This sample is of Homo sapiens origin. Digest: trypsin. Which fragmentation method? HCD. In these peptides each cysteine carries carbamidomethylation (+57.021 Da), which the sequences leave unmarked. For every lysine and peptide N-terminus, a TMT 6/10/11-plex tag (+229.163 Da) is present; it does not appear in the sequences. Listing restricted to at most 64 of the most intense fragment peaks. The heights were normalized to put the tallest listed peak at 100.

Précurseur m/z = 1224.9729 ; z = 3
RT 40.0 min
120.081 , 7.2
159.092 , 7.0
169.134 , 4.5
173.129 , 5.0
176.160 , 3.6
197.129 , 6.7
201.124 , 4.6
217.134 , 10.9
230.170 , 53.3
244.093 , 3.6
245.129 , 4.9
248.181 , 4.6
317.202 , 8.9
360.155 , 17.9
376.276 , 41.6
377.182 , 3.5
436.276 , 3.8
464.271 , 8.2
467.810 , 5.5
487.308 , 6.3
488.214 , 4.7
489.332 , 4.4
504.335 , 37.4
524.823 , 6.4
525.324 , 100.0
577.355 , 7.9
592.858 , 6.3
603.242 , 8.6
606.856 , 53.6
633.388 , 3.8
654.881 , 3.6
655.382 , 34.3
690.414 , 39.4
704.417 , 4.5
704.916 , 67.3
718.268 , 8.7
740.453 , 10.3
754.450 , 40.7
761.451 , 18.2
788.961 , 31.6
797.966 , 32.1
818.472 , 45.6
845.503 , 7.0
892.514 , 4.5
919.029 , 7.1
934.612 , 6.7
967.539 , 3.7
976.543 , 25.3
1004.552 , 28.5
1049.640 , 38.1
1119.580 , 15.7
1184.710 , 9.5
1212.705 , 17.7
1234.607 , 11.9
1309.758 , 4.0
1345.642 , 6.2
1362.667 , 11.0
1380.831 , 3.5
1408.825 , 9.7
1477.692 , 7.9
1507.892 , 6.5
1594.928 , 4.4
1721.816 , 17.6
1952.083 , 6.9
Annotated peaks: [(376.28, "y1 +K"), (504.34, "y2 +Q"), (690.41, "y3 +W"), (761.45, "y4 +A"), (818.47, "y5 +G"), (1004.55, "y6 +W"), (1119.58, "y7 +D"), (1234.61, "y8 +D"), (1362.67, "y9 +Q"), (1477.69, "y10 +D"), (1721.82, "y12 +PF"), (317.20, "b1 +S"), (464.27, "b2 +F"), (577.36, "b3 +I"), (934.61, "b4 +K"), (467.81, "b4 2+"), (1049.64, "b5 +D"), (525.32, "b5 2+"), (1212.71, "b6 +Y"), (606.86, "b6 2+"), (1309.76, "b7 +P"), (655.38, "b7 2+"), (1408.83, "b8 +V"), (704.92, "b8 2+"), (1507.89, "b9 +V"), (754.45, "b9 2+"), (1594.93, "b10 +S"), (797.97, "b10 2+"), (919.03, "b12 2+ +IE"), (1952.08, "b13 +D"), (976.54, "b13 2+"), (487.31, "y2-NH3"), (1345.64, "y9-NH3"), (788.96, "b10-H2O 2+"), (845.50, "b11-H2O 2+"), (967.54, "b13-H2O 2+"), (436.28, "a2"), (1184.71, "a6"), (1380.83, "a8"), (169.13, "int PV-CO"), (173.13, "int SI-CO"), (197.13, "int PV"), (201.12, "int SI"), (217.13, "int PF-CO"), (244.09, "int DQ"), (245.13, "int PF"), (360.16, "int DPF"), (488.21, "int PFDQ"), (603.24, "int PFDQD"), (718.27, "int PFDQDD"), (120.08, "imm. F"), (159.09, "imm. W"), (230.17, "cleaved tag")]
ID: SFIKDYPVVSIEDPFDQDDWGAWQK (confidence 0.99)
Molecular formula: C163[13C]12H253N34[15N]3O49; Precursor error: +5.8 ppm; Intensity explained: 95%; Species: Homo sapiens; Neutral mass: 3671.897 Da; Order not fixed by the main ion series: I11-E12, P14-F15